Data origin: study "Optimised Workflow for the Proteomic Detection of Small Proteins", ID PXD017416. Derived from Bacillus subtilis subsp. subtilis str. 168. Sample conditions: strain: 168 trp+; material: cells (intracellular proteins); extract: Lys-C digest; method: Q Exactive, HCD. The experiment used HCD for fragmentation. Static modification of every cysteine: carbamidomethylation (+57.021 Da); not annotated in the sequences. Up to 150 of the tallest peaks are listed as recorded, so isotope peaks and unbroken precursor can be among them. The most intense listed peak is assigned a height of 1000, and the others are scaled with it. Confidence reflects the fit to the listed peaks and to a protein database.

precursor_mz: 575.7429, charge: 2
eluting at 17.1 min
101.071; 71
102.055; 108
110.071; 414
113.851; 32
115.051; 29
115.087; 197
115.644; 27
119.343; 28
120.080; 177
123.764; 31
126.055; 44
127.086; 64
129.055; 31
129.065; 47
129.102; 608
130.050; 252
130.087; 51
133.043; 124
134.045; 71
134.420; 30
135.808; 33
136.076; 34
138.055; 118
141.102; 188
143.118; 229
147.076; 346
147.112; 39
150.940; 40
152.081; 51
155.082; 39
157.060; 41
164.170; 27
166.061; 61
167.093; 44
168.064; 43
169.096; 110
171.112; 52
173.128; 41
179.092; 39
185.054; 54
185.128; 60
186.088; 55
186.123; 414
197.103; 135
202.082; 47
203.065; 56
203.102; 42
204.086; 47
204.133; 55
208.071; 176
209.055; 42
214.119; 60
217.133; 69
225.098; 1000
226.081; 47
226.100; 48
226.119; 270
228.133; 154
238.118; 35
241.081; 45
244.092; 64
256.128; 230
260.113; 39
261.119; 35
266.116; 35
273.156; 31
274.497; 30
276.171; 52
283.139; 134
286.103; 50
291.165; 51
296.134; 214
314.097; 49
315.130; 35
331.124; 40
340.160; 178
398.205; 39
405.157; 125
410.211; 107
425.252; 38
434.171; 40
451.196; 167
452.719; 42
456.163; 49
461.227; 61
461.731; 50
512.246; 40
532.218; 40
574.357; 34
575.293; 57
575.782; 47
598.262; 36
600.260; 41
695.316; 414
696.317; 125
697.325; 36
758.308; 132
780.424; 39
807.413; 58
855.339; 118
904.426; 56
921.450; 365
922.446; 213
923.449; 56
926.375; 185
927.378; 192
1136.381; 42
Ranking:
  SHACPFCSGK (0.99)
Modifications: only the fixed ones
Precursor error: +1.5 ppm
Intensity explained: 44%
Bond coverage: 9 of 9
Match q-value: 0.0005
Source protein: Uncharacterized protein YuiA (yuiA, O32110)
Protein's organism: Bacillus subtilis
Residues whose order the peaks leave open: none
Annotation: 110.071 [imm(H)], 120.080 [imm(F)], 129.102 [y1-H2O], 130.087 [y1-NH3], 133.043 [imm(C(cam))], 147.112 [y1], 186.123 [y2-H2O], 197.103 [a2], 204.133 [y2], 225.098 [b2], 226.100 [b2 iso1], 273.156 [y3-H2O], 291.165 [y3], 296.134 [b3], 405.157 [CPF internal], 434.171 [y4-NH3], 451.196 [y4], 456.163 [b4], 532.218 [y9^2], 598.262 [y5], 695.316 [y6], 696.317 [y6 iso1], 697.325 [y6 iso2], 855.339 [y7], 926.375 [y8], 927.378 [y8 iso1]